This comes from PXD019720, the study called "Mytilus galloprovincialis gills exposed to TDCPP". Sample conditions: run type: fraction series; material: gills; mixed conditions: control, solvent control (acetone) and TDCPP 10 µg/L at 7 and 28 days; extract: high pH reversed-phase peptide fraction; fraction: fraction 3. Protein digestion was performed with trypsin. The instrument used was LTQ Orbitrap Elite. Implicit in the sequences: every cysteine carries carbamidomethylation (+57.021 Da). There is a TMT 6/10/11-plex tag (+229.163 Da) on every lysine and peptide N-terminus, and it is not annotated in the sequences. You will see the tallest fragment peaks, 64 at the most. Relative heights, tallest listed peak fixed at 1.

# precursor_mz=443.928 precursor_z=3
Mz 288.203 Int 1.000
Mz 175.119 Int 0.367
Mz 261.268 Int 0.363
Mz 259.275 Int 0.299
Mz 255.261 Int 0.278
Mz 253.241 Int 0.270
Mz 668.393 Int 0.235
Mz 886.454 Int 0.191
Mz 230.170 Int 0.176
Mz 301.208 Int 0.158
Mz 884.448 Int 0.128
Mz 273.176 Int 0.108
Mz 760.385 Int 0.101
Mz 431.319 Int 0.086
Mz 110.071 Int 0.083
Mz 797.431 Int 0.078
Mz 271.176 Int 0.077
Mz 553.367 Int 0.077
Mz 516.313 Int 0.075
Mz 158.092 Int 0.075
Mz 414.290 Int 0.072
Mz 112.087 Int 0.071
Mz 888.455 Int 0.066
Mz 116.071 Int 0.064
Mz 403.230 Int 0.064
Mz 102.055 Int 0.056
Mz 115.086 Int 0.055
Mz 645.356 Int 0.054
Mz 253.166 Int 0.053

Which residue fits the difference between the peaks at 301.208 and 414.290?
Here the gap is 113.082, a match for leucine or isoleucine (L/I) with its residue mass of 113.084.

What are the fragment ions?
y1 (175.119), y2 (288.203), y3 (403.230), y4 (516.313), y5 (645.356), y6 (760.385), b1 (301.208), b2 (414.290), y1-NH3 (158.092), y2-NH3 (271.176), b3-NH3 (553.367), b4-NH3 (668.393), b5-NH3 (797.431), imm(E) (102.055), imm(R-NH3) (112.087), cleaved tag (230.170)

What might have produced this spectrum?
ALRDELDLR
ID confidence: 99%

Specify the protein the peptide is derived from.
Dynein regulatory complex subunit 4 (MGAL_10B047056, A0A8B6FMQ5), residues 486 to 494 (shared; other genes: 1).

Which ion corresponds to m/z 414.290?
The peak at m/z 414.290 is b2: the first 2 residues (AL), charge 1+.